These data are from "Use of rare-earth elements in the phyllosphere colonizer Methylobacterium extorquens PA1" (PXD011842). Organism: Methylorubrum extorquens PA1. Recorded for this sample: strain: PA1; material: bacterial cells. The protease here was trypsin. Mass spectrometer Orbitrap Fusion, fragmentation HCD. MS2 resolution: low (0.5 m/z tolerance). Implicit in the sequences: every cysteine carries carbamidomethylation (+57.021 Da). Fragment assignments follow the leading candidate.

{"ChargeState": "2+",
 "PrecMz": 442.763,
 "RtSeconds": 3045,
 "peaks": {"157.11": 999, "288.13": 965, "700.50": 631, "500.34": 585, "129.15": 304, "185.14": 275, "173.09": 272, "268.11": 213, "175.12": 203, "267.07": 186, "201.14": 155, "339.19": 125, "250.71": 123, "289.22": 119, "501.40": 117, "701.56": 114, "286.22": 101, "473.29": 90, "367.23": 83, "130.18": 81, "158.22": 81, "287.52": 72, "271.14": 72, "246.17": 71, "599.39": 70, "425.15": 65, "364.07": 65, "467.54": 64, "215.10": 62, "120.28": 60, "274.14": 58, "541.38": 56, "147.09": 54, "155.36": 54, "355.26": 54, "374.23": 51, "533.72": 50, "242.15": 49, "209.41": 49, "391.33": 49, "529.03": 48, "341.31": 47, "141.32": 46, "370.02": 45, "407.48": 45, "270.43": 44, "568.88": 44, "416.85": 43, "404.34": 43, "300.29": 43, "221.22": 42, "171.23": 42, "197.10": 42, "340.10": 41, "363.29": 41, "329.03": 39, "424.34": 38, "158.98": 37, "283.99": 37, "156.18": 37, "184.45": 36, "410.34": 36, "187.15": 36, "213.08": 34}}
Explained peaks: a2 or y1-H2O at 157.11; y2 at 288.13; y6 at 700.50; y4 at 500.34; b2 at 185.14; b3-H2O at 268.11; y1 at 175.12; y4++ at 250.71; y4 isotope at 501.40; y6 isotope at 701.56; b3 at 286.22; b4-H2O at 367.23; y5 at 599.39
Possible sequences:
- AITVPDLR, secure
Mods: none
Molecular formula: C39H69N11O12
Monoisotopic mass: 883.5127 Da
Intensity explained: 56%
Backbone bonds with an ion: 5 of 7
Neutral mass: 883.511 Da
Order taken from the database: A1-I2, P5-D6